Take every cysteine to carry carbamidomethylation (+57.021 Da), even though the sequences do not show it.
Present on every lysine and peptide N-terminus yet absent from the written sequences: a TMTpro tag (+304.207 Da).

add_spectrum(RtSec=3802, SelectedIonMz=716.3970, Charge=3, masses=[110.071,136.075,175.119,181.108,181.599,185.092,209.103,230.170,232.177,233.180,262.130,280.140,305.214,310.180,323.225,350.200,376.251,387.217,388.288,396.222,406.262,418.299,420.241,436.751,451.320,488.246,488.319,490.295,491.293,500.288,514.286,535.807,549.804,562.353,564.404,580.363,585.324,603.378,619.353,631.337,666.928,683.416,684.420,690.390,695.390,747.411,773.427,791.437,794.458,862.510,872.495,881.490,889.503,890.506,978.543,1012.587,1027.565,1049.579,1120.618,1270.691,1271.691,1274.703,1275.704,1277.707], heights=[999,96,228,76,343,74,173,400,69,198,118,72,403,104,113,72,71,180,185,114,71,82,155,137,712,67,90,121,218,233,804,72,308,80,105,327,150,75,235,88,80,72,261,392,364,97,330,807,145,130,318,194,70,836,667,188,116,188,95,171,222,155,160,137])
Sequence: WQATVHAAPSVDEK [high]
Explained intensity: 64% | Cleavages seen: 13 of 13 | Species: Mus musculus | Measured neutral mass: 2146.169 Da
Explained peaks:
y1	451.320
y2	580.363
y3	695.390
y4	794.458
y5	881.490
y6	978.543
y7	1049.579
y8	1120.618
b1	491.293
b2	619.353
b3	690.390
b4	791.437
b5	890.506
b6	1027.565
b6(2+)	514.286
b7(2+)	549.804
b8(2+)	585.324
y2-H2O	562.353
b4-H2O	773.427
b5-H2O	872.495
a5	862.510
internal HA-CO	181.108
internal PS	185.092
internal HA	209.103
internal HAA	280.140
immonium H	110.071
tag ion	305.214

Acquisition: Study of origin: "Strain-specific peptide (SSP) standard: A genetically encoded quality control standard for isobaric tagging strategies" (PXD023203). The sample material stems from Mus musculus. Sample conditions: material: liver; mixed channels: liver from 8 mouse strains (129S1/SvImJ, A/J, C57BL/6J, CAST/EiJ, NOD/ShiLtJ, NZO/HlLtJ, PWK/PhJ, WSB/EiJ). Digestion was done with trypsin. Acquired on Orbitrap Eclipse with HCD.